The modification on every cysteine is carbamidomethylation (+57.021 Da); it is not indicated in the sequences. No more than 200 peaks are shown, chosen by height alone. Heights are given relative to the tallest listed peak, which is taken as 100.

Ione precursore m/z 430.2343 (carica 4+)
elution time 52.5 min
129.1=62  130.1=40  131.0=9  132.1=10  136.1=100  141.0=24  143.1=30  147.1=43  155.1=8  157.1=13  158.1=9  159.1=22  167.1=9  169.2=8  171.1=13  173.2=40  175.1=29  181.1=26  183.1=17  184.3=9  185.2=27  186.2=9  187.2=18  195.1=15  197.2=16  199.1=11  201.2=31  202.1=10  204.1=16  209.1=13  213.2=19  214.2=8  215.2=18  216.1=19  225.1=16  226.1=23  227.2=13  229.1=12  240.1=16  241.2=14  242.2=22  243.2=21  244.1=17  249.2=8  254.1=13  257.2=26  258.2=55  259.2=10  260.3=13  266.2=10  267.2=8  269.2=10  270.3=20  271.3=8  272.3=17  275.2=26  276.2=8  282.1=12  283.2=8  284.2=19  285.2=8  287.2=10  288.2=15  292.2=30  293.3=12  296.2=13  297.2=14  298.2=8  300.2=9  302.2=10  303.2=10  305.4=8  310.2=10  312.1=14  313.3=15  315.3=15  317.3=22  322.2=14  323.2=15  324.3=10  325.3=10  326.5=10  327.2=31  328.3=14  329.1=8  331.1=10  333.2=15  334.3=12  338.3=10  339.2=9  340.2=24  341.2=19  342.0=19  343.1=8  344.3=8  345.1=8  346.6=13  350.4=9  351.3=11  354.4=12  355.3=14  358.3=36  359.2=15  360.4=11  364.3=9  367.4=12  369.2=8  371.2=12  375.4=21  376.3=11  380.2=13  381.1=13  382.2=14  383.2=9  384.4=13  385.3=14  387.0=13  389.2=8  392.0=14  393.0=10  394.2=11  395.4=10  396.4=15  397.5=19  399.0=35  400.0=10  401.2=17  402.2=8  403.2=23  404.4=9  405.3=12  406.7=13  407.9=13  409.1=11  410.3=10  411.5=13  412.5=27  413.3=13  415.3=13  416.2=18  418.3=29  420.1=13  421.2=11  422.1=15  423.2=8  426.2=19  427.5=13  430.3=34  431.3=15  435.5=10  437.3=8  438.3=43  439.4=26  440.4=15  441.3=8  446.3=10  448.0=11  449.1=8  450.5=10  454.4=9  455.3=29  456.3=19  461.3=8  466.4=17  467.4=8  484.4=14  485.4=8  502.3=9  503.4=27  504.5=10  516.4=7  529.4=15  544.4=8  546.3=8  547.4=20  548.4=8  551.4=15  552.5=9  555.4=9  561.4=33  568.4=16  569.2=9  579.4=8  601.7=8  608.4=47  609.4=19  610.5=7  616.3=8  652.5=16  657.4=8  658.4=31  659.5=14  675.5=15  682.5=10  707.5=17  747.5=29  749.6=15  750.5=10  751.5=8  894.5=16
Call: NKDPLNETVVGLYQK
P(correct): 99%
Could also be: none found
Mods: none | Calculated mass: 1716.9046 Da | Error: +2.0 ppm | Explained intensity: 16% | Bond coverage: 8 of 14 | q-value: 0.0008 | Stretches of unproven order: N1-D3, N6-V9, G11-L12
Fragment ions:
y1-H2O 129.1
immonium Y 136.1
y1 147.1
y2-NH3 258.2
y2 275.2
b3 358.3
b4-H2O 437.3
y3 438.3
b4 455.3
b5 568.4
y5 608.4
y5 13C 609.4
y6 707.5

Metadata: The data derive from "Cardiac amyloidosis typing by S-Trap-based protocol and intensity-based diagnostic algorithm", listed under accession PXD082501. This one is from Homo sapiens. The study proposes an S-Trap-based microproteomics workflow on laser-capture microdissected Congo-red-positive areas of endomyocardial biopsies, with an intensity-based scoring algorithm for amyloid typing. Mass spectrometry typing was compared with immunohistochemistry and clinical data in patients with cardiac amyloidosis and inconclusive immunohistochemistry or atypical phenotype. Sample details: material: endomyocardial biopsy, amyloid-rich microdissected area; clinical group: cardiac amyloidosis; extract: S-Trap tryptic digest. Proteins were proteolysed with trypsin. Spectra from Orbitrap Fusion, fragmentation method HCD. Fragment masses are of low resolution, good to about 0.5 m/z.